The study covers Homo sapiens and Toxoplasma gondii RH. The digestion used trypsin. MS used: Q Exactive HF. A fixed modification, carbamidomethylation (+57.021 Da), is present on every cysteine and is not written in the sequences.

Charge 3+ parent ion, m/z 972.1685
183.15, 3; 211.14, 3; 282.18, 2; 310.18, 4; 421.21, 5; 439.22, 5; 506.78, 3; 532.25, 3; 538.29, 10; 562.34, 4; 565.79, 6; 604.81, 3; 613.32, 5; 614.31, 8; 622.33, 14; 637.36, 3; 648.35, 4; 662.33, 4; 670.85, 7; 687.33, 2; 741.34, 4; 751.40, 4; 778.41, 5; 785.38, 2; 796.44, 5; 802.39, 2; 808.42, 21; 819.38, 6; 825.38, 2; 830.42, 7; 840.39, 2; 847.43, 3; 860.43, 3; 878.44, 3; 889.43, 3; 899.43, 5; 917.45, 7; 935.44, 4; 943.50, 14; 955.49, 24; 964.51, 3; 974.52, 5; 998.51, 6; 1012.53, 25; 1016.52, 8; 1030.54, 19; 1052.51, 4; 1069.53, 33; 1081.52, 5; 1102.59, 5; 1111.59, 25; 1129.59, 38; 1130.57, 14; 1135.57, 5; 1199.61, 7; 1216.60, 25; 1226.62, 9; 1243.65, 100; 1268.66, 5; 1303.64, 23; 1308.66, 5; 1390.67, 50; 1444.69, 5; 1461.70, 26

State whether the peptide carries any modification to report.
Negative.

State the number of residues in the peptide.
26 residues.

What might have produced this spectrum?
LPTIHSFFSVNPLASSFNFGNVVEYK
How sure: 99%
Close rivals: none

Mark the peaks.
  310.18 y2
  439.22 y3
  538.29 y4
  637.36 y5
  751.40 y6
  808.42 y7
  955.49 y8
  1069.53 y9
  1216.60 y10
  1303.64 y11
  1390.67 y12
  1461.70 y13
  211.14 b2
  562.34 b5
  796.44 b7
  943.50 b8
  1030.54 b9
  1243.65 b11
  622.33 b11(2+)
  670.85 b12(2+)
  421.21 y3-18
  1052.51 y9-17
  687.33 y12-17(2+)
  1444.69 y13-17
  1012.53 b9-18
  1111.59 b10-18
  1226.62 b11-17
  613.32 b11-18(2+)
  1130.57 b21-18(2+)
  183.15 a2
  282.18 int PLA